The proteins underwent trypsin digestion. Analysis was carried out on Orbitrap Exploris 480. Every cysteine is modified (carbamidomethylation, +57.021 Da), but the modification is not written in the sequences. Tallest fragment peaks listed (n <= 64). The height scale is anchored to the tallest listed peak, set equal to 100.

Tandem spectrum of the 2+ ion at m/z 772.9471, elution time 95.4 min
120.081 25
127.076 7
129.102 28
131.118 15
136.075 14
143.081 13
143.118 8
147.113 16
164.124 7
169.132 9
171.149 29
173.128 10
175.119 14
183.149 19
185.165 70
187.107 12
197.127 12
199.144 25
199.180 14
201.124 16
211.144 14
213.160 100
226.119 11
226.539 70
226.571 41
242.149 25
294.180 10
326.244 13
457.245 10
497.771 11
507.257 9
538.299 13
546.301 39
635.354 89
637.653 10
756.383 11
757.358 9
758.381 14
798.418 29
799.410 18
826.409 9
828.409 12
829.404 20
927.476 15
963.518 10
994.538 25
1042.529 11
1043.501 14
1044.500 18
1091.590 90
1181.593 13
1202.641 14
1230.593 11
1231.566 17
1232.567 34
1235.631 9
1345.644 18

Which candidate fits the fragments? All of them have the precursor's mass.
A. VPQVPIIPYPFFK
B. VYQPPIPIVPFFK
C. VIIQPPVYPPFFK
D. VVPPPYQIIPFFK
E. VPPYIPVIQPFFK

C fits best.

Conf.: secure, 99%
Fragment annotation: y1 at 147.11; y2 at 294.18; y4 at 538.30; y5 at 635.35; y6 at 798.42; y8 at 994.54; y8 2+ at 497.77; y9 at 1091.59; y9 2+ at 546.30; b2 at 213.16; b3 at 326.24; y1-H2O at 129.10; a2 at 185.17; int. PV-CO at 169.13; int. PV at 197.13; int. QP at 226.12; int. IQ at 242.15; int. PPVY at 457.25; F immonium at 120.08; Y immonium at 136.08